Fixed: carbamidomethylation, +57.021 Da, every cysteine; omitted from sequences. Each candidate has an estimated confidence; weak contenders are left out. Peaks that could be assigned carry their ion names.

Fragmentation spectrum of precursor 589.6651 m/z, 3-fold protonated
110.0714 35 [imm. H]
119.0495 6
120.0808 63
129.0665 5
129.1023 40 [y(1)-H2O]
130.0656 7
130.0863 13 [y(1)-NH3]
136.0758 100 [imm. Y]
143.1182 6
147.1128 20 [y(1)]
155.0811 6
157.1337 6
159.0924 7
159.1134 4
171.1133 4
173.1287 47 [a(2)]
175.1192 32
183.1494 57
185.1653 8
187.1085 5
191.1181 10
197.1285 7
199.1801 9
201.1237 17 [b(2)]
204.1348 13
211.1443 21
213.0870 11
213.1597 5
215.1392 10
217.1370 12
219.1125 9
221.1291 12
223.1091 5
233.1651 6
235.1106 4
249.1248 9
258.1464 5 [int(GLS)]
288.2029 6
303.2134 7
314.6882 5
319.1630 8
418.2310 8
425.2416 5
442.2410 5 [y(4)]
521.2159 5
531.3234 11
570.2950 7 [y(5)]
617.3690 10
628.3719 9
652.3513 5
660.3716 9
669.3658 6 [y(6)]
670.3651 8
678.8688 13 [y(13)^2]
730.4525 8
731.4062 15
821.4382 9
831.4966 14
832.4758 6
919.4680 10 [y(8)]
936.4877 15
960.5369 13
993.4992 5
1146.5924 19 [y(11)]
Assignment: TVPLPIGGLSYVQGHTK (99%)
Mods: none
Theoretical neutral mass: 1765.9727 Da
Mass error: +0.5 ppm
Intensity explained: 38%
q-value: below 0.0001
Protein match: Medium-chain acyl-CoA ligase ACSF2, mitochondrial (ACSF2, G1SI37)
Organism: Oryctolagus cuniculus
Order not shown by the fragments: T1-V2, P3-L4, P5-I6, G7-L9, S10-Y11, G14-T16

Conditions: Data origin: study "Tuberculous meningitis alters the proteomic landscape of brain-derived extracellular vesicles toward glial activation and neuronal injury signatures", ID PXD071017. Taxon: Oryctolagus cuniculus. Digest: trypsin. The instrument used was Orbitrap Exploris 240.